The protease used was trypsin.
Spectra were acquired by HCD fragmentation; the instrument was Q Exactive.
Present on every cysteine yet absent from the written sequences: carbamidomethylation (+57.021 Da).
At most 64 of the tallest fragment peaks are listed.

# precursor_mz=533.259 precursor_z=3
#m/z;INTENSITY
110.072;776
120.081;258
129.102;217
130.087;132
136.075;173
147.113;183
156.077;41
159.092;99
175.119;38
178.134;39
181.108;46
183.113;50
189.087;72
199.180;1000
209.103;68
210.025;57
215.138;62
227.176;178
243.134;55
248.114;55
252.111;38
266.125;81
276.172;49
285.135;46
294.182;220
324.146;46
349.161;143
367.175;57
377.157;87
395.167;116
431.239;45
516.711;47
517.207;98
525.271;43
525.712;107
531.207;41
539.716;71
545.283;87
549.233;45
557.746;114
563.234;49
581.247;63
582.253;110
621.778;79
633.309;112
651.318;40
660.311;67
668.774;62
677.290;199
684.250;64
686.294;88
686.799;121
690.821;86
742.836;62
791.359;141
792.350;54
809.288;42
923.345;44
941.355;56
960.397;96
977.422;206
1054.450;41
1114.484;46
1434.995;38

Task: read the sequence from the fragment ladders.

The precursor ion (m/z 533.259, charge 3+) has a neutral mass of 1596.755 Da.

y series, C-terminal end first, starting from the mass of water plus a proton (19.018):
y1 147.113: +128.095 = K
y2 294.182: +147.069 = F
y3 431.239: +137.057 = H
y4 545.283: +114.044 = N
y5 660.311: +115.028 = D
y6 791.359: +131.048 = M
y7 977.422: +186.063 = W
y8 1114.484: +137.062 = H
From: last y ion; to: whole peptide (MH+); difference: 483.28 = residues left unassigned

From these steps alone: <483.28>HWMDNHFK.

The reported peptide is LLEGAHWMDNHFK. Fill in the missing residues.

LLEGA accounts for the 483.28 gap (calc. 483.269).
The whole peptide comes to 1596.751 Da, against 1596.755 measured.

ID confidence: 99%
Identified fragments:
110.072,H immonium
120.081,F immonium
129.102,y1-18
130.087,y1-17
147.113,y1
159.092,W immonium
181.108,internal AH-28
199.180,a2
209.103,internal AH
215.138,internal LE-28
227.176,b2
243.134,internal LE
252.111,internal NH
266.125,internal GAH
276.172,y2-18
285.135,internal HF
294.182,y2
324.146,internal HW
395.167,internal EGAH
431.239,y3
545.283,y4
549.233,y8-17^2
557.746,y8^2
621.778,y10^2
660.311,y5
677.290,y11-18^2
686.294,y11^2
686.799,y11^2 13C
742.836,y12^2
791.359,y6
960.397,y7-17
977.422,y7
1114.484,y8